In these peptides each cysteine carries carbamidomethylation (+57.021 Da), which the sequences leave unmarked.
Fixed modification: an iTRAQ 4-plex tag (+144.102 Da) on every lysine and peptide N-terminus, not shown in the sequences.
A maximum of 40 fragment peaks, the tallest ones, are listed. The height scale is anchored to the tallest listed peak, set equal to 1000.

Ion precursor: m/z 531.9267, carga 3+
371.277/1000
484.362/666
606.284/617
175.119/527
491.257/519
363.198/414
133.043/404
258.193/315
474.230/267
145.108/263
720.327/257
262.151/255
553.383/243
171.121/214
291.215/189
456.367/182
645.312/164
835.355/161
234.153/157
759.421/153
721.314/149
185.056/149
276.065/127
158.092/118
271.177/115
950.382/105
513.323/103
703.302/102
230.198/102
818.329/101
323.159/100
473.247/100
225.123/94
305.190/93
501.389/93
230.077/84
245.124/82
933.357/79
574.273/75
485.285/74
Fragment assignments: 175.119 [y1 +R], 262.151 [y2 +S], 363.198 [y3 +T], 491.257 [y4 +Q], 606.284 [y5 +D], 721.314 [y6 +N[+0.9840]], 835.355 [y7 +N], 950.382 [y8 +D], 258.193 [b1 +I], 371.277 [b2 +L], 484.362 [b3 +I], 759.421 [b5 +CD], 158.092 [y1-NH3], 245.124 [y2-NH3], 473.247 [y4-H2O], 474.230 [y4-NH3], 703.302 [y6-H2O], 818.329 [y7-NH3], 933.357 [y8-NH3], 230.198 [a1], 456.367 [a3], 230.077 [int DN], 276.065 [int CD], 133.043 [imm. C(cam)], 145.108 [intact tag]
Top candidate: ILICDNN[+0.9840]DQTSR 60% / ILICDN[+0.9840]NDQTSR 35%
Precursor neutral mass: 1592.758 Da

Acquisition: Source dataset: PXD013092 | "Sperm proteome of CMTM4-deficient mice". The material is from Mus musculus. The sample: material: sperm; itraq mix: Cmtm4 knockout and wild type. Protein digestion was performed with trypsin. Acquisition instrument: Q Exactive.